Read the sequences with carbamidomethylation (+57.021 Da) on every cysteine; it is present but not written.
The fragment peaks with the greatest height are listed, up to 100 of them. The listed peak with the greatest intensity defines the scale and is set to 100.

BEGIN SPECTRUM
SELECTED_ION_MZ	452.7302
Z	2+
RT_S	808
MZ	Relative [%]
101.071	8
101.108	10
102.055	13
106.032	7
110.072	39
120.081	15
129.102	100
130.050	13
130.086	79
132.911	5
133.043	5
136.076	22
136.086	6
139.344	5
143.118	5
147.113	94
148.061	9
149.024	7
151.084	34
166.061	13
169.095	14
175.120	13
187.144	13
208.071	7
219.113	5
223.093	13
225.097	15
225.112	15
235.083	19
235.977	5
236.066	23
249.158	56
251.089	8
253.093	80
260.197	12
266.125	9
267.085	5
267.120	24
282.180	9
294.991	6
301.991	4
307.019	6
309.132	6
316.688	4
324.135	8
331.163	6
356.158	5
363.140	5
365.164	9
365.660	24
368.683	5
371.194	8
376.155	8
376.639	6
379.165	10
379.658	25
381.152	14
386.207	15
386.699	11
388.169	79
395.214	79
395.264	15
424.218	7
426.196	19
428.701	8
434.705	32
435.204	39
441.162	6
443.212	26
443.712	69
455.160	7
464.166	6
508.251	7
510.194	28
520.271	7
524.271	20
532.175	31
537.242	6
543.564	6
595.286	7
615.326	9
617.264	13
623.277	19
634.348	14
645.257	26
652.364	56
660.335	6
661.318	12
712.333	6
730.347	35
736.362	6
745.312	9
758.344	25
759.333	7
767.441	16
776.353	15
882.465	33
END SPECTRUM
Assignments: nothing assigned
Candidate: not identified
Observed mass: 903.446 Da

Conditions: The sample was prepared from Salmo salar. Experimental condition: material: blood serum. Digestion protease: trypsin. The measurements used Q Exactive as the mass spectrometer and HCD for fragmentation.